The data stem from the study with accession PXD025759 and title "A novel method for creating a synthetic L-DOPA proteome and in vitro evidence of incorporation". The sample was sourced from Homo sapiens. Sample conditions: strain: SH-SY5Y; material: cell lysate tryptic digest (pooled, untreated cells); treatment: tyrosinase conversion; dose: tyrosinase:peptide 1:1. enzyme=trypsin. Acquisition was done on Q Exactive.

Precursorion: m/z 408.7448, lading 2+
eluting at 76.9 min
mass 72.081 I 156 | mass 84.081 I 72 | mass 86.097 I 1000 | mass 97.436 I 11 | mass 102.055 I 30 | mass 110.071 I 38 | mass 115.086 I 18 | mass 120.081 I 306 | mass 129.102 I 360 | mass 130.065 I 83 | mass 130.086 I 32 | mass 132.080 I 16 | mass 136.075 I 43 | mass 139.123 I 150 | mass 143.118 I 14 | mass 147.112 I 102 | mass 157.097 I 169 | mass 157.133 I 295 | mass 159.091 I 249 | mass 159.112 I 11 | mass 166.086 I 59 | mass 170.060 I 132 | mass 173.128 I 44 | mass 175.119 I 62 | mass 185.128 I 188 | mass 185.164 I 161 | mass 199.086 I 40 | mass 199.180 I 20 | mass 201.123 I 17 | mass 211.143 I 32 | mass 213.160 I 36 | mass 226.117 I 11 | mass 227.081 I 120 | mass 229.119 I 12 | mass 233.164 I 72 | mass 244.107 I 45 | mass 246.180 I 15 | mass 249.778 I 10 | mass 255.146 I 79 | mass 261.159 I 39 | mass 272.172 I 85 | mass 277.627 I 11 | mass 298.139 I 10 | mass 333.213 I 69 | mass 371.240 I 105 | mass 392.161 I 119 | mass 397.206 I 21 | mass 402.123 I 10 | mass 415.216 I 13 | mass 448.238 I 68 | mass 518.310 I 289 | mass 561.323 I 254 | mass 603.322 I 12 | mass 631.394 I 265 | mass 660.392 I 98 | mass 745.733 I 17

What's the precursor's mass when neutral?
It comes to 815.475 Da, via (m/z − 1.00728) × 2.

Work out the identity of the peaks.
y1 +K (147.11), y2 +V (246.18), y3 +S (333.21), y4 +D (448.24), y5 +L (561.32), y6 +V (660.39), b2 +GV (157.10), y1-17 (130.09), a2 (129.10), internal VL-28 (185.16), internal LD-28 (201.12), internal VL (213.16), internal LD (229.12), internal VLDS (415.22), imm. V (72.08), imm. K-17 (84.08), imm. L/I (86.10)

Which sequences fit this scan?
GVVLDSVK
How sure: high
Lower-ranked matches: none found

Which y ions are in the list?
y1, y2, y3, y4, y5 and y6.

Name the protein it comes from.
Rab15 effector protein (REP15, Q6BDI9), residues 177 to 184.